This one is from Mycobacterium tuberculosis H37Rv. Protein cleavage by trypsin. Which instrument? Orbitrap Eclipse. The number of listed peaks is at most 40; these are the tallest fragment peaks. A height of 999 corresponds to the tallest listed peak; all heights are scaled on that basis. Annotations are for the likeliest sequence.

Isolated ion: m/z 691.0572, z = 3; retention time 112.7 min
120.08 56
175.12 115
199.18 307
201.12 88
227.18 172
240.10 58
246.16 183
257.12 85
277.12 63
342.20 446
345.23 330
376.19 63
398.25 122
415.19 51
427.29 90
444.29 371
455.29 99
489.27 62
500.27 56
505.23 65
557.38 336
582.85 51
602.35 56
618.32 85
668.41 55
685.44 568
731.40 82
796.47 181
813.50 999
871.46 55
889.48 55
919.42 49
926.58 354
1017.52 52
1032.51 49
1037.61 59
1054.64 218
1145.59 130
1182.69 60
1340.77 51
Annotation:
y1 +R	175.12
y2 +A	246.16
y3 +V	345.23
y4 +V	444.29
y5 +L	557.38
y6 +Q	685.44
y7 +Q	813.50
y8 +I	926.58
y9 +Q	1054.64
y10 +Q	1182.69
y12 +GT	1340.77
b2 +IL	227.18
b3 +D	342.20
b4 +I	455.29
b5 +F	602.35
b6 +E	731.40
b8 +GT	889.48
b9 +Q	1017.52
b10 +Q	1145.59
y6-17	668.41
y7-17	796.47
y9-17	1037.61
b8-18	871.46
a2	199.18
a4	427.29
int. QQ	257.12
int. FE	277.12
int. DIF	376.19
int. GTQQ	415.19
int. LDIF	489.27
int. DIFE	505.23
imm(F)	120.08
Proposed peptides: {"ILDIFEGTQQIQQLVVAR": "99%"}
Mods: none; Formula: C93H155N25O28; Theoretical neutral mass: 2070.1473 Da; Precursor mass error: +1.2 ppm; Share of listed intensity explained: 91%; Species: Mycobacterium tuberculosis; Neutral mass: 2070.150 Da; Residues whose order the peaks leave open: G7-T8